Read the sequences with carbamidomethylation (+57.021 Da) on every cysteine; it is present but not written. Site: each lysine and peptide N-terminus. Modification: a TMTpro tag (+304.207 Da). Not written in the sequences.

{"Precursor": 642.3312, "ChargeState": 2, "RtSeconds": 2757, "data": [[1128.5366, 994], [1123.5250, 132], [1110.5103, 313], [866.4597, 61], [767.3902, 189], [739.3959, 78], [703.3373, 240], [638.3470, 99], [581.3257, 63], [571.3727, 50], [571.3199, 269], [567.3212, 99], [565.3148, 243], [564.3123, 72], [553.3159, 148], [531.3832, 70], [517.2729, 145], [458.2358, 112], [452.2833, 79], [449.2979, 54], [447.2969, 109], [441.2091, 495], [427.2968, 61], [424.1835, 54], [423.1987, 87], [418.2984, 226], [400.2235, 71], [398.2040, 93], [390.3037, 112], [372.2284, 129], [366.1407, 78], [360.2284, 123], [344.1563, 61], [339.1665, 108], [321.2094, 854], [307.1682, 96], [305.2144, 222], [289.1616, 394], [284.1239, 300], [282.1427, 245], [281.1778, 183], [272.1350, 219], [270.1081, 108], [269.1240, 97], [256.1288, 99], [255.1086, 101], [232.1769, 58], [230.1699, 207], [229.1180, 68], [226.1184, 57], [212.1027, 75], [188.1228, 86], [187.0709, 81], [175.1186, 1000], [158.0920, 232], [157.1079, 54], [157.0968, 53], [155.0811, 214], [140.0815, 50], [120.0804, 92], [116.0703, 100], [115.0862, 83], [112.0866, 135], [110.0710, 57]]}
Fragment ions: y1 +R = 175.1186, y2 +N = 289.1616, y4 +VE = 517.2729, y6 +GE = 703.3373, b1 +F = 452.2833, b2 +E = 581.3257, b3 +G = 638.3470, b4 +E = 767.3902, b5 +V = 866.4597, y1-H2O = 157.1079, y1-NH3 = 158.0920, y2-NH3 = 272.1350, a4 = 739.3959, imm R-NH3 = 112.0866, imm F = 120.0804, cleaved tag = 305.2144
Shortlist:
1) FEGEVENR, 0.99
PTMs: only the fixed ones | Molecular formula: C49[13C]7H87N13[15N]2O19 | Matched intensity: 30% | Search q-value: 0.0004 | Protein match: A-kinase anchoring protein 17A (Akap17a, A0AAA9WW07) | Protein's organism: Mus musculus

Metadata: The sample comes from Mus musculus. The peptides come from proteins digested with trypsin. Mass spectrometer used: Orbitrap Fusion Lumos.